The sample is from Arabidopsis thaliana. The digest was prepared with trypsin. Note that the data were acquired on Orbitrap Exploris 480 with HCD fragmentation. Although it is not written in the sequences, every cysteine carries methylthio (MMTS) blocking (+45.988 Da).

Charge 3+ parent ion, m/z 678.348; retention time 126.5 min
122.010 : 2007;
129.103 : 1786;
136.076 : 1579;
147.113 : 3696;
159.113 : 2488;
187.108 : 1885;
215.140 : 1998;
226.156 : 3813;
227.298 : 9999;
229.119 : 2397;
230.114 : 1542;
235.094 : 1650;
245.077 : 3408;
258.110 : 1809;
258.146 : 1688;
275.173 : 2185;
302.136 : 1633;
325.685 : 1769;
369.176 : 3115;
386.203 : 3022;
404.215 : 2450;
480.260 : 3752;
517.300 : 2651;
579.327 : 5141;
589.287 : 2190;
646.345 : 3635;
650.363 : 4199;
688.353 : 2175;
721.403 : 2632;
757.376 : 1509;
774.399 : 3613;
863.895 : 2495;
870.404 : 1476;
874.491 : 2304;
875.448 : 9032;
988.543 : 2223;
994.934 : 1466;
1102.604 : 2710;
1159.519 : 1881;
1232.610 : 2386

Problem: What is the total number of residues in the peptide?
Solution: Peptide length = 18 residues.

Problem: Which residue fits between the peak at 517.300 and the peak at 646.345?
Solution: Taking the difference yields 129.045, in agreement with glutamate (E), residue mass 129.043.

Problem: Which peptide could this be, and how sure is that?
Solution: VSSTEALIDELTQELEQK [0.99]

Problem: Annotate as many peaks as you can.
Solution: 129.10 [y1-H2O]; 147.11 [y1]; 159.11 [a2]; 187.11 [b2]; 258.15 [y2-NH3]; 275.17 [y2]; 302.14 [TEA internal]; 386.20 [y3-H2O]; 404.22 [y3]; 517.30 [y4]; 646.35 [y5]; 688.35 [b7]; 757.38 [y6-NH3]; 774.40 [y6]; 875.45 [y7]; 988.54 [y8]; 1232.61 [y10]

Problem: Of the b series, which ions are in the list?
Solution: b2 and b7.

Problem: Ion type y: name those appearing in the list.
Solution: y1, y2, y3, y4, y5, y6, y7, y8 and y10.

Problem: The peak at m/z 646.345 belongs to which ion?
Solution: That peak, m/z 646.345, is y5: the last 5 residues (ELEQK), charge 1+.

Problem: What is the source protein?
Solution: WIT1/2 N-terminal helical bundle domain-containing protein (AXX17_At2g28560, A0A178VW20), residues 308 to 325 (shared; other genes: 2).